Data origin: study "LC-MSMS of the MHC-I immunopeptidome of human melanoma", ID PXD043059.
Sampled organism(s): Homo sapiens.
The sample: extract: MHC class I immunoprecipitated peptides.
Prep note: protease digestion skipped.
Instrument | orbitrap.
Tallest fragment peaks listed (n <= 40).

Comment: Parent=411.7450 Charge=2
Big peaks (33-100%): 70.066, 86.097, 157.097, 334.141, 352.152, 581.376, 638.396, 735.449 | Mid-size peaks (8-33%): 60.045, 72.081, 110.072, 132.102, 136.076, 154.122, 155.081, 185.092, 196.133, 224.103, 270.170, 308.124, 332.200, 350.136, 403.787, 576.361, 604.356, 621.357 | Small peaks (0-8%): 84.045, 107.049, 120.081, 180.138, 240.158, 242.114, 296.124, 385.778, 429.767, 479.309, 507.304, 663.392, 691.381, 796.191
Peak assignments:
132.102,y1+ +L
581.376,y5+
638.396,y6+ +G
735.449,y7+ +P
185.092,b2+ +SP
242.114,b3+ +G
691.381,b7+
224.103,b3-H2O+
60.045,a1+
157.097,a2+
663.392,a7+
155.081,int. PG
604.356,int. PGPRPV
70.066,imm P
72.081,imm V
86.097,imm L/I
What it could be:
  SPGPRPVL (confidence 75%)
  SPGPVPRL (confidence 20%)
Observed mass: 821.475 Da